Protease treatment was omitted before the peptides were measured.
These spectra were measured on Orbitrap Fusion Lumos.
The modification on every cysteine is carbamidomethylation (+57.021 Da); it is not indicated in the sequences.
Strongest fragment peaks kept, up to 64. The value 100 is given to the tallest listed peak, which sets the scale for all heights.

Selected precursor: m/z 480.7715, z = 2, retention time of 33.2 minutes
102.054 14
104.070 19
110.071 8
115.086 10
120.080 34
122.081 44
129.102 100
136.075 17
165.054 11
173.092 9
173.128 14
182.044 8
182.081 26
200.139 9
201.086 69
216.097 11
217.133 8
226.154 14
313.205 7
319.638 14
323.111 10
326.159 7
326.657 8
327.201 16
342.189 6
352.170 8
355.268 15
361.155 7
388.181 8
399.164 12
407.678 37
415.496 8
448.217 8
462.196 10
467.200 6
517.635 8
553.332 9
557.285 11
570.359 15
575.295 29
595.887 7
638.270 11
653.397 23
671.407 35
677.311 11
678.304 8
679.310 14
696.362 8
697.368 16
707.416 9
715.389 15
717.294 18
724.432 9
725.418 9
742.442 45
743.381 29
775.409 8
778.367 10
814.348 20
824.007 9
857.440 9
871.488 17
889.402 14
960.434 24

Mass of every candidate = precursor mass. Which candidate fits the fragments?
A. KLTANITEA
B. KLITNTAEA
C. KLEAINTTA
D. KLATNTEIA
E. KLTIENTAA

B, which is KLITNTAEA. b and y ions that find a matching peak: 2 for A, 5 for B, 1 for C, 1 for D and 1 for E.

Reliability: confident, 99%
Peaks accounted for:
y2-H2O 201.086
b7 742.442
b6 671.407
b6-H2O 653.397
b8 871.488
b6-H2O(2+) 327.201
b3 355.268
b5 570.359
immonium E 102.054
b5-NH3 553.332
b7-H2O 724.432
b7-NH3 725.418
int TNTA 388.181